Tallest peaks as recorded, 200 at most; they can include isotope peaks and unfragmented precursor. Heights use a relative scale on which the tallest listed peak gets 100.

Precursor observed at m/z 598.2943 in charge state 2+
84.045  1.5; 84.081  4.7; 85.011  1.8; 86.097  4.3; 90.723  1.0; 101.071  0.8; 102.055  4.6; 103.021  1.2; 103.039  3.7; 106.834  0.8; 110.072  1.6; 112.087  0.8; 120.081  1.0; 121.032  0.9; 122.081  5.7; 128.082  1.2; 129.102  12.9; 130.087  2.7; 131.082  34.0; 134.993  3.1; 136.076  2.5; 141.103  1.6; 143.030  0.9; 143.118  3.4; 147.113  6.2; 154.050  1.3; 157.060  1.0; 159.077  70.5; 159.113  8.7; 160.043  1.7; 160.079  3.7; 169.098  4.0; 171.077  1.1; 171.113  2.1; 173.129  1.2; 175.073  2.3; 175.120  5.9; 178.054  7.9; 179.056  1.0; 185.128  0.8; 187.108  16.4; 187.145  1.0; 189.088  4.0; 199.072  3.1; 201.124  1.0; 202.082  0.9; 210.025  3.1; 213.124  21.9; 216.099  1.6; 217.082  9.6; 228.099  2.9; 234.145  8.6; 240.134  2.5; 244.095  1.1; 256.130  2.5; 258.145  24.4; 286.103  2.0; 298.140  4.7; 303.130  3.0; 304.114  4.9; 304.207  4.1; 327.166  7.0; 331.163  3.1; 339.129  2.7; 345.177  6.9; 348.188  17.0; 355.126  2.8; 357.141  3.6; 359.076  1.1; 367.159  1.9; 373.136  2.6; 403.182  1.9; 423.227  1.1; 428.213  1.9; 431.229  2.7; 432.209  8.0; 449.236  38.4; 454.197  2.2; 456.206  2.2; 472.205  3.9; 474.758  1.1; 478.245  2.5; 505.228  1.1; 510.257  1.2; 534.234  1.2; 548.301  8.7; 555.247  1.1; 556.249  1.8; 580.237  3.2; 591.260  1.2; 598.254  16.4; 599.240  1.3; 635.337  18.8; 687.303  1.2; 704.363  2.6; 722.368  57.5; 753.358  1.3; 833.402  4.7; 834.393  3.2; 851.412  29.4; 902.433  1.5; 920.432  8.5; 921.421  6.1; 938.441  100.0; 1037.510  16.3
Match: SAVSESSVTNSK, probability 99%
Chemical formula: C47H82N14O22; Calculated monoisotopic mass: 1194.5728 Da; Species: Saccharomyces cerevisiae
Identified fragments: 84.045 -> imm. E-H2O, 84.081 -> imm. K-NH3, 102.055 -> imm. E, 129.102 -> y1-H2O, 130.087 -> y1-NH3, 131.082 -> a2, 143.118 -> internal AV-CO, 147.113 -> y1, 157.060 -> internal SS-H2O, 159.077 -> b2, 159.113 -> internal VS-CO, 160.079 -> b2 M+1, 169.098 -> internal VS-H2O, 171.113 -> internal AV, 173.129 -> internal VT-CO, 175.073 -> internal SS, 187.108 -> internal VS, 189.088 -> internal SE-CO, 199.072 -> internal SE-H2O, 201.124 -> internal VT, 202.082 -> internal NS, 216.099 -> internal TN, 217.082 -> internal SE, 234.145 -> y2, 240.134 -> b3-H2O, 258.145 -> b3, 286.103 -> internal SES-H2O, 303.130 -> internal TNS, 304.114 -> internal SES, 327.166 -> b4-H2O, 331.163 -> y3-NH3, 345.177 -> b4, 348.188 -> y3, 403.182 -> internal VSES, 431.229 -> y4-H2O, 432.209 -> y4-NH3, 449.236 -> y4, 456.206 -> b5-H2O, 510.257 -> y10-H2O++, 548.301 -> y5, 635.337 -> y6, 704.363 -> y7-H2O, 722.368 -> y7, 833.402 -> y8-H2O, 834.393 -> y8-NH3, 851.412 -> y8, 920.432 -> y9-H2O, 921.421 -> y9-NH3, 938.441 -> y9, 1037.510 -> y10

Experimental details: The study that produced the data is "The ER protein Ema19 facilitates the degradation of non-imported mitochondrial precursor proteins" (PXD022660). The study covers Chlamydomonas reinhardtii and Saccharomyces cerevisiae. Sample conditions: material: cell lysate; medium: full medium with 2% glucose; extract: GFP-Trap co-immunoprecipitation, on-bead tryptic digest. Digested with trypsin. Source instrument: Q Exactive HF. Fragment m/z values are singly charged equivalents where a charge could be assigned, and as recorded otherwise.